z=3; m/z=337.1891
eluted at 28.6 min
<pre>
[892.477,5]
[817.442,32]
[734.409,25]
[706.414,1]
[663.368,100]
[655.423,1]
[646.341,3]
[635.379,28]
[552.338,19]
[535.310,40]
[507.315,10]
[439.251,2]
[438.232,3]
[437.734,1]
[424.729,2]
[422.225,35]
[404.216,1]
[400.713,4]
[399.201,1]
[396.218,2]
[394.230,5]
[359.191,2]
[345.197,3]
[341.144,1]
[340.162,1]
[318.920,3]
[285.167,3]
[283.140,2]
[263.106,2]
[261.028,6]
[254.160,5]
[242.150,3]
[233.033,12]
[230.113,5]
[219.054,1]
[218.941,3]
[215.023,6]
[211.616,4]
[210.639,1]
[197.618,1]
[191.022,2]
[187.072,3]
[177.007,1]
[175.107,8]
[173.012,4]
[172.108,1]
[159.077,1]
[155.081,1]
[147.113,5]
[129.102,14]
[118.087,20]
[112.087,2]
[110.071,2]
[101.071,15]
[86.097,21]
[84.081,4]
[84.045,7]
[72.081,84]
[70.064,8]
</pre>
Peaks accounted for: {"y1": 118.087, "y2": 175.107, "b2": 285.167, "b3": 422.225, "b3²⁺": 211.616, "b4": 535.310, "b5": 663.368, "b6": 734.409, "b8": 892.477, "b3-H2O": 404.216, "b5-NH3": 646.341, "b6-NH3²⁺": 359.191, "b7-H2O": 817.442, "b8-H2O²⁺": 437.734, "b8-NH3²⁺": 438.232, "a3": 394.230, "a4": 507.315, "a6": 706.414, "int TG": 159.077, "int ATG": 230.113, "int LQ": 242.150, "imm. V": 72.081, "imm. Q-NH3": 84.045, "imm. L/I": 86.097, "imm. Q": 101.071, "imm. H": 110.071, "imm. R-NH3": 112.087}
Shortlist:
1. RQHLQATGV (99%)
Precursor mass error: -1.0 ppm; Explained intensity: 75%; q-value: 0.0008; Protein: Cullin-3 (CUL3, Q13618); Location: 488-496; Species: Homo sapiens; Measured neutral mass: 1008.545 Da; Order not fixed by the main ion series: R1-Q2

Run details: The material is from Homo sapiens. Sample details: extract: MHC class I immunoprecipitated peptides. A protease was not used on the sample before the peptides were measured. Measured on orbitrap.